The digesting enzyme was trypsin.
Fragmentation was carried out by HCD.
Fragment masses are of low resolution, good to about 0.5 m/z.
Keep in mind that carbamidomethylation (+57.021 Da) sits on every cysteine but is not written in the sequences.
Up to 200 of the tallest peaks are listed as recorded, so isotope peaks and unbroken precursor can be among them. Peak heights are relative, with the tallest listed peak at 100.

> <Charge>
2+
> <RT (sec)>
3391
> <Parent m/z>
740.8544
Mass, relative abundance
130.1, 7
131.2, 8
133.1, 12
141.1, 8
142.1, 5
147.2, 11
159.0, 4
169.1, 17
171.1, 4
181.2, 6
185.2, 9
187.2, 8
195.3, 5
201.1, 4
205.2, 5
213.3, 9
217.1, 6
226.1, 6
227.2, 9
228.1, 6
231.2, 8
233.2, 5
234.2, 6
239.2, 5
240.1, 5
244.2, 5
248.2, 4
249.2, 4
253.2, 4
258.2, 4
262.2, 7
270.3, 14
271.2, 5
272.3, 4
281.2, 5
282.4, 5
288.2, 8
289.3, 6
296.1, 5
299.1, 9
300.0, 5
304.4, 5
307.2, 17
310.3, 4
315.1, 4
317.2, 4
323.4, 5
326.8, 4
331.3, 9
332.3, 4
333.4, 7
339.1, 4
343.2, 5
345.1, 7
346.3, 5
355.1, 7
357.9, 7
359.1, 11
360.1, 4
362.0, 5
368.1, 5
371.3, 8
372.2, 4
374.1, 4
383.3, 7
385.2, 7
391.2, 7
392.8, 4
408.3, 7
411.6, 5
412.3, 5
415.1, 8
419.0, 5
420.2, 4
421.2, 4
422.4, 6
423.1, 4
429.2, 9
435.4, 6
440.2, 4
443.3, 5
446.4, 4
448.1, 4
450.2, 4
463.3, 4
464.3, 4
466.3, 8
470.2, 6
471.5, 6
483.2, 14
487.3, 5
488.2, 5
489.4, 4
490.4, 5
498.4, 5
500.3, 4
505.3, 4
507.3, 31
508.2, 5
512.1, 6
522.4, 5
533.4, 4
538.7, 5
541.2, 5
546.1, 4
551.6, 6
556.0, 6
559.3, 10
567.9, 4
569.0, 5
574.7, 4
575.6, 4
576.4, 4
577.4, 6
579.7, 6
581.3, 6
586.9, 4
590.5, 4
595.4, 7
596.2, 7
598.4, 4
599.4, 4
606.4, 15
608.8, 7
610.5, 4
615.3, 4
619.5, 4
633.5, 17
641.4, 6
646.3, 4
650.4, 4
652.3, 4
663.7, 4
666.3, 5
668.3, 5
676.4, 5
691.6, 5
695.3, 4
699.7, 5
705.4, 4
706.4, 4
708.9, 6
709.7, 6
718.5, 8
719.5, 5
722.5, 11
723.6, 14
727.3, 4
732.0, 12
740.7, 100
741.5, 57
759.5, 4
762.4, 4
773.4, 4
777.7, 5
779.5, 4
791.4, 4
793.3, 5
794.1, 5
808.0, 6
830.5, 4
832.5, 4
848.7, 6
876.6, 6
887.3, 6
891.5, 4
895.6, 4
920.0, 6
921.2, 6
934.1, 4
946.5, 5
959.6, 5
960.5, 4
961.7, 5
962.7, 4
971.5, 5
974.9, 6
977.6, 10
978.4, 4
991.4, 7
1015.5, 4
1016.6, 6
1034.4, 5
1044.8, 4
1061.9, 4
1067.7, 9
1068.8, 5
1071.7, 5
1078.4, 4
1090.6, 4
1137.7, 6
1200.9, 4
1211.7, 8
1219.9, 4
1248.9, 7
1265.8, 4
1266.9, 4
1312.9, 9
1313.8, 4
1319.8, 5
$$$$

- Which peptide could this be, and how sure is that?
  PATSM[Oxidation]EELVSLCK
Match probability: 99%

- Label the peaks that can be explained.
  147.2: y1, 169.1: b2, 270.3: b3, 307.2: y2, 507.3: y4, 508.2: y4 13C, 606.4: y5, 615.3: b6-H2O, 719.5: y6, 732.0: precursor-H2O 2+, 762.4: b7, 977.6: y8, 978.4: y8 13C, 1211.7: y10

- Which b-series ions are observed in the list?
  b2, b3 and b7.

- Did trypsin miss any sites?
  Zero.

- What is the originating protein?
  Glycine--tRNA ligase (glyQS, Q9RSR5), residues 2 to 14.

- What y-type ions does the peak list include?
  y1, y2, y4, y5, y6, y8 and y10.